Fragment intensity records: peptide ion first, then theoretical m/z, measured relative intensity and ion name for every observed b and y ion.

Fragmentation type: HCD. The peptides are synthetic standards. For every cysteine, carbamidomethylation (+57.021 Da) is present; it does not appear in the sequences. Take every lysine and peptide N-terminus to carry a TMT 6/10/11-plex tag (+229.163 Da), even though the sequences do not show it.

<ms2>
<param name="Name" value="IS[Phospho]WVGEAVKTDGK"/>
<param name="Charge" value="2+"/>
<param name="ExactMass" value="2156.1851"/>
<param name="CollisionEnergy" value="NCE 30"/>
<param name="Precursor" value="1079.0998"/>
<peak_list>
  <Peak m_z="343.254" relInt="19.0" assignment="b1"/>
  <Peak m_z="376.276" relInt="12.0" assignment="y1"/>
  <Peak m_z="433.297" relInt="100.0" assignment="y2"/>
  <Peak m_z="510.253" relInt="6.0" assignment="b2"/>
  <Peak m_z="649.372" relInt="10.0" assignment="y4"/>
  <Peak m_z="795.400" relInt="14.0" assignment="b4"/>
  <Peak m_z="824.477" relInt="8.0" assignment="y11^2"/>
  <Peak m_z="862.955" relInt="17.0" assignment="b11^2"/>
  <Peak m_z="1006.630" relInt="11.0" assignment="y5"/>
  <Peak m_z="1105.698" relInt="6.0" assignment="y6"/>
  <Peak m_z="1151.570" relInt="6.0" assignment="b8"/>
  <Peak m_z="1176.735" relInt="12.0" assignment="y7"/>
  <Peak m_z="1362.799" relInt="26.0" assignment="y9"/>
  <Peak m_z="1461.868" relInt="8.0" assignment="y10"/>
  <Peak m_z="1647.947" relInt="13.0" assignment="y11"/>
  <Peak m_z="1724.902" relInt="14.0" assignment="b11"/>
</peak_list>
</ms2>

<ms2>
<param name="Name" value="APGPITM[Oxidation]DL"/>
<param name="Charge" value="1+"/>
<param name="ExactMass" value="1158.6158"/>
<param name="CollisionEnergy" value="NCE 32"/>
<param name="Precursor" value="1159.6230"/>
<peak_list>
  <Peak m_z="247.129" relInt="1.4" assignment="y2"/>
  <Peak m_z="301.207" relInt="100.0" assignment="b1"/>
  <Peak m_z="394.164" relInt="2.8" assignment="y3"/>
  <Peak m_z="398.260" relInt="9.7" assignment="b2"/>
  <Peak m_z="455.282" relInt="26.4" assignment="b3"/>
  <Peak m_z="495.212" relInt="9.7" assignment="y4"/>
  <Peak m_z="552.334" relInt="4.2" assignment="b4"/>
  <Peak m_z="665.418" relInt="38.9" assignment="b5"/>
  <Peak m_z="705.349" relInt="18.1" assignment="y6"/>
  <Peak m_z="762.370" relInt="5.6" assignment="y7"/>
  <Peak m_z="766.466" relInt="22.2" assignment="b6"/>
  <Peak m_z="859.423" relInt="84.7" assignment="y8"/>
  <Peak m_z="913.501" relInt="2.8" assignment="b7"/>
  <Peak m_z="1028.528" relInt="6.9" assignment="b8"/>
</peak_list>
</ms2>

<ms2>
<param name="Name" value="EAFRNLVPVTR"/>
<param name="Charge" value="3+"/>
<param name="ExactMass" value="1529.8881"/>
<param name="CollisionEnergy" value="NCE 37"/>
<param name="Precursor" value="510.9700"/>
<peak_list>
  <Peak m_z="175.119" relInt="44.4" assignment="y1"/>
  <Peak m_z="236.648" relInt="8.9" assignment="y4^2"/>
  <Peak m_z="276.167" relInt="4.4" assignment="y2"/>
  <Peak m_z="359.213" relInt="11.1" assignment="b1"/>
  <Peak m_z="367.213" relInt="20.0" assignment="b4^2"/>
  <Peak m_z="375.235" relInt="4.4" assignment="y3"/>
  <Peak m_z="424.235" relInt="20.0" assignment="b5^2"/>
  <Peak m_z="430.250" relInt="15.6" assignment="b2"/>
  <Peak m_z="472.288" relInt="100.0" assignment="y4"/>
  <Peak m_z="480.777" relInt="31.1" assignment="b6^2"/>
  <Peak m_z="530.311" relInt="62.2" assignment="b7^2"/>
  <Peak m_z="571.356" relInt="20.0" assignment="y5"/>
  <Peak m_z="577.318" relInt="17.8" assignment="b3"/>
  <Peak m_z="578.837" relInt="26.7" assignment="b8^2"/>
  <Peak m_z="586.849" relInt="20.0" assignment="y10^2"/>
  <Peak m_z="628.372" relInt="26.7" assignment="b9^2"/>
  <Peak m_z="678.896" relInt="15.6" assignment="b10^2"/>
  <Peak m_z="684.440" relInt="17.8" assignment="y6"/>
  <Peak m_z="798.483" relInt="26.7" assignment="y7"/>
  <Peak m_z="960.546" relInt="4.4" assignment="b6"/>
  <Peak m_z="1059.615" relInt="8.9" assignment="b7"/>
  <Peak m_z="1156.668" relInt="2.2" assignment="b8"/>
</peak_list>
</ms2>

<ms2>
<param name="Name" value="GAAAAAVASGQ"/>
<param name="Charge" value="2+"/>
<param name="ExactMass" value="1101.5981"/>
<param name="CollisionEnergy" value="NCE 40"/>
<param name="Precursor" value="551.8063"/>
<peak_list>
  <Peak m_z="147.076" relInt="41.0" assignment="y1"/>
  <Peak m_z="204.098" relInt="20.0" assignment="y2"/>
  <Peak m_z="287.192" relInt="2.0" assignment="b1"/>
  <Peak m_z="291.130" relInt="7.0" assignment="y3"/>
  <Peak m_z="358.229" relInt="7.0" assignment="b2"/>
  <Peak m_z="429.266" relInt="15.0" assignment="b3"/>
  <Peak m_z="500.303" relInt="27.0" assignment="b4"/>
  <Peak m_z="571.340" relInt="68.0" assignment="b5"/>
  <Peak m_z="642.377" relInt="100.0" assignment="b6"/>
  <Peak m_z="741.446" relInt="22.0" assignment="b7"/>
  <Peak m_z="812.483" relInt="10.0" assignment="b8"/>
</peak_list>
</ms2>

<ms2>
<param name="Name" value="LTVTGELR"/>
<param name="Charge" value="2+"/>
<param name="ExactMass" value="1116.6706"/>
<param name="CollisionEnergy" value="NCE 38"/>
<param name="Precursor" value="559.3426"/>
<peak_list>
  <Peak m_z="175.119" relInt="51.0" assignment="y1"/>
  <Peak m_z="288.203" relInt="100.0" assignment="y2"/>
  <Peak m_z="343.254" relInt="25.0" assignment="b1"/>
  <Peak m_z="417.246" relInt="2.0" assignment="y3"/>
  <Peak m_z="444.302" relInt="22.0" assignment="b2"/>
  <Peak m_z="474.267" relInt="4.0" assignment="y4"/>
  <Peak m_z="543.370" relInt="20.0" assignment="b3"/>
  <Peak m_z="575.315" relInt="8.0" assignment="y5"/>
  <Peak m_z="644.418" relInt="13.0" assignment="b4"/>
  <Peak m_z="674.383" relInt="7.0" assignment="y6"/>
  <Peak m_z="701.440" relInt="24.0" assignment="b5"/>
  <Peak m_z="775.431" relInt="28.0" assignment="y7"/>
  <Peak m_z="830.482" relInt="59.0" assignment="b6"/>
  <Peak m_z="943.566" relInt="9.0" assignment="b7"/>
</peak_list>
</ms2>

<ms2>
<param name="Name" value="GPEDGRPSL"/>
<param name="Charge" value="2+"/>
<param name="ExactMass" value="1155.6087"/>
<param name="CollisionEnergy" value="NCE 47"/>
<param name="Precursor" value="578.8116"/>
<peak_list>
  <Peak m_z="132.102" relInt="5.0" assignment="y1"/>
  <Peak m_z="219.134" relInt="31.0" assignment="y2"/>
  <Peak m_z="287.192" relInt="69.0" assignment="b1"/>
  <Peak m_z="316.187" relInt="68.0" assignment="y3"/>
  <Peak m_z="384.244" relInt="6.0" assignment="b2"/>
  <Peak m_z="421.222" relInt="20.0" assignment="b6^2"/>
  <Peak m_z="469.748" relInt="3.0" assignment="b7^2"/>
  <Peak m_z="472.288" relInt="5.0" assignment="y4"/>
  <Peak m_z="513.287" relInt="50.0" assignment="b3"/>
  <Peak m_z="529.309" relInt="100.0" assignment="y5"/>
  <Peak m_z="628.314" relInt="95.0" assignment="b4"/>
  <Peak m_z="644.336" relInt="12.0" assignment="y6"/>
  <Peak m_z="685.335" relInt="30.0" assignment="b5"/>
  <Peak m_z="773.379" relInt="4.0" assignment="y7"/>
  <Peak m_z="870.432" relInt="9.0" assignment="y8"/>
</peak_list>
</ms2>

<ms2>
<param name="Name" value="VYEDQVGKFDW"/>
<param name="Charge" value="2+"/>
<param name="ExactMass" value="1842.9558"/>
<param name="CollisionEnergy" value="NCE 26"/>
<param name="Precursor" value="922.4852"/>
<peak_list>
  <Peak m_z="329.239" relInt="13.0" assignment="b1"/>
  <Peak m_z="492.302" relInt="4.0" assignment="b2"/>
  <Peak m_z="621.345" relInt="6.0" assignment="b3"/>
  <Peak m_z="689.393" relInt="15.0" assignment="b8^2"/>
  <Peak m_z="736.371" relInt="23.0" assignment="b4"/>
  <Peak m_z="762.927" relInt="11.0" assignment="b9^2"/>
  <Peak m_z="820.440" relInt="100.0" assignment="b10^2"/>
  <Peak m_z="824.450" relInt="2.0" assignment="y4"/>
  <Peak m_z="864.430" relInt="6.0" assignment="b5"/>
  <Peak m_z="881.472" relInt="13.0" assignment="y5"/>
  <Peak m_z="963.498" relInt="9.0" assignment="b6"/>
  <Peak m_z="980.540" relInt="5.0" assignment="y6"/>
  <Peak m_z="1020.520" relInt="2.0" assignment="b7"/>
  <Peak m_z="1108.599" relInt="15.0" assignment="y7"/>
  <Peak m_z="1223.626" relInt="6.0" assignment="y8"/>
  <Peak m_z="1352.668" relInt="4.0" assignment="y9"/>
  <Peak m_z="1515.732" relInt="13.0" assignment="y10"/>
</peak_list>
</ms2>

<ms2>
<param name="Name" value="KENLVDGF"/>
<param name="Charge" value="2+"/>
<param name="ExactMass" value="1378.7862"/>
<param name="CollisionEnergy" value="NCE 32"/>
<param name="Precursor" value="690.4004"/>
<peak_list>
  <Peak m_z="166.086" relInt="2.0" assignment="y1"/>
  <Peak m_z="223.108" relInt="2.0" assignment="y2"/>
  <Peak m_z="472.302" relInt="31.0" assignment="b4^2"/>
  <Peak m_z="521.837" relInt="28.0" assignment="b5^2"/>
  <Peak m_z="579.350" relInt="100.0" assignment="b6^2"/>
  <Peak m_z="587.428" relInt="2.0" assignment="b1"/>
  <Peak m_z="607.861" relInt="13.0" assignment="b7^2"/>
  <Peak m_z="716.471" relInt="1.0" assignment="b2"/>
  <Peak m_z="830.514" relInt="3.0" assignment="b3"/>
  <Peak m_z="943.598" relInt="3.0" assignment="b4"/>
  <Peak m_z="1042.666" relInt="2.0" assignment="b5"/>
</peak_list>
</ms2>

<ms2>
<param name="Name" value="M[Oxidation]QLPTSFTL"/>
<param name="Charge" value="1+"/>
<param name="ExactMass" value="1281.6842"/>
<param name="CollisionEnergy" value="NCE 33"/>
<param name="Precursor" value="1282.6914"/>
<peak_list>
  <Peak m_z="233.150" relInt="5.0" assignment="y2"/>
  <Peak m_z="377.206" relInt="27.0" assignment="b1"/>
  <Peak m_z="380.218" relInt="1.0" assignment="y3"/>
  <Peak m_z="505.264" relInt="82.0" assignment="b2"/>
  <Peak m_z="618.348" relInt="100.0" assignment="b3"/>
  <Peak m_z="665.350" relInt="35.0" assignment="y6"/>
  <Peak m_z="715.401" relInt="2.0" assignment="b4"/>
  <Peak m_z="778.435" relInt="9.0" assignment="y7"/>
  <Peak m_z="816.449" relInt="9.0" assignment="b5"/>
  <Peak m_z="903.481" relInt="10.0" assignment="b6"/>
  <Peak m_z="906.493" relInt="1.0" assignment="y8"/>
  <Peak m_z="1050.549" relInt="6.0" assignment="b7"/>
  <Peak m_z="1151.597" relInt="4.0" assignment="b8"/>
</peak_list>
</ms2>

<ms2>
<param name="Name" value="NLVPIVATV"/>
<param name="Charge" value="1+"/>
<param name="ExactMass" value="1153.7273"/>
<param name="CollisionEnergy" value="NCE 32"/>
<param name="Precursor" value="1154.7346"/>
<peak_list>
  <Peak m_z="219.134" relInt="1.0" assignment="y2"/>
  <Peak m_z="344.213" relInt="14.0" assignment="b1"/>
  <Peak m_z="457.297" relInt="60.0" assignment="b2"/>
  <Peak m_z="556.366" relInt="100.0" assignment="b3"/>
  <Peak m_z="599.376" relInt="6.0" assignment="y6"/>
  <Peak m_z="653.418" relInt="4.0" assignment="b4"/>
  <Peak m_z="766.502" relInt="14.0" assignment="b5"/>
  <Peak m_z="865.571" relInt="9.0" assignment="b6"/>
  <Peak m_z="936.608" relInt="5.0" assignment="b7"/>
  <Peak m_z="1037.656" relInt="2.0" assignment="b8"/>
</peak_list>
</ms2>

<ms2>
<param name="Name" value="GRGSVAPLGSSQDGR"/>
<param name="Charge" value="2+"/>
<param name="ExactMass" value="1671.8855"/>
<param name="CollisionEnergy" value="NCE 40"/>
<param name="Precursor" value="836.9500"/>
<peak_list>
  <Peak m_z="175.119" relInt="25.0" assignment="y1"/>
  <Peak m_z="232.140" relInt="100.0" assignment="y2"/>
  <Peak m_z="287.192" relInt="3.0" assignment="b1"/>
  <Peak m_z="347.167" relInt="3.0" assignment="y3"/>
  <Peak m_z="427.756" relInt="6.0" assignment="b7^2"/>
  <Peak m_z="443.293" relInt="9.0" assignment="b2"/>
  <Peak m_z="512.809" relInt="4.0" assignment="b9^2"/>
  <Peak m_z="649.290" relInt="5.0" assignment="y6"/>
  <Peak m_z="686.415" relInt="6.0" assignment="b5"/>
  <Peak m_z="706.311" relInt="6.0" assignment="y7"/>
  <Peak m_z="721.383" relInt="11.0" assignment="b13^2"/>
  <Peak m_z="749.894" relInt="4.0" assignment="b14^2"/>
  <Peak m_z="757.452" relInt="13.0" assignment="b6"/>
  <Peak m_z="916.448" relInt="16.0" assignment="y9"/>
  <Peak m_z="987.485" relInt="9.0" assignment="y10"/>
  <Peak m_z="1173.586" relInt="7.0" assignment="y12"/>
  <Peak m_z="1230.607" relInt="15.0" assignment="y13"/>
  <Peak m_z="1441.760" relInt="20.0" assignment="b13"/>
</peak_list>
</ms2>

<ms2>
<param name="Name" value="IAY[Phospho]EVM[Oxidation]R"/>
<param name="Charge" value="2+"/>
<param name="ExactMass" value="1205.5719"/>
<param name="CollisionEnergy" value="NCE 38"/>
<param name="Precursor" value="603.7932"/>
<peak_list>
  <Peak m_z="175.119" relInt="100.0" assignment="y1"/>
  <Peak m_z="322.154" relInt="13.0" assignment="y2"/>
  <Peak m_z="343.254" relInt="65.0" assignment="b1"/>
  <Peak m_z="414.291" relInt="32.0" assignment="b2"/>
  <Peak m_z="421.223" relInt="8.0" assignment="y3"/>
  <Peak m_z="550.265" relInt="1.0" assignment="y4"/>
  <Peak m_z="657.321" relInt="20.0" assignment="b3"/>
  <Peak m_z="786.364" relInt="65.0" assignment="b4"/>
  <Peak m_z="864.332" relInt="7.0" assignment="y6"/>
  <Peak m_z="885.432" relInt="42.0" assignment="b5"/>
  <Peak m_z="1032.467" relInt="6.0" assignment="b6"/>
</peak_list>
</ms2>

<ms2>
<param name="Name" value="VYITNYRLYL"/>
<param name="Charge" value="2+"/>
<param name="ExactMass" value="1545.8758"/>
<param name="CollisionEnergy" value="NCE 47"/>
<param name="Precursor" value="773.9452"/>
<peak_list>
  <Peak m_z="132.102" relInt="3.0" assignment="y1"/>
  <Peak m_z="295.165" relInt="10.0" assignment="y2"/>
  <Peak m_z="329.239" relInt="86.0" assignment="b1"/>
  <Peak m_z="492.302" relInt="100.0" assignment="b2"/>
  <Peak m_z="564.350" relInt="5.0" assignment="y4"/>
  <Peak m_z="605.386" relInt="42.0" assignment="b3"/>
  <Peak m_z="706.434" relInt="23.0" assignment="b4"/>
  <Peak m_z="727.414" relInt="4.0" assignment="y5"/>
  <Peak m_z="820.477" relInt="23.0" assignment="b5"/>
  <Peak m_z="841.457" relInt="2.0" assignment="y6"/>
  <Peak m_z="942.504" relInt="8.0" assignment="y7"/>
  <Peak m_z="983.540" relInt="7.0" assignment="b6"/>
  <Peak m_z="1055.588" relInt="3.0" assignment="y8"/>
  <Peak m_z="1218.652" relInt="5.0" assignment="y9"/>
</peak_list>
</ms2>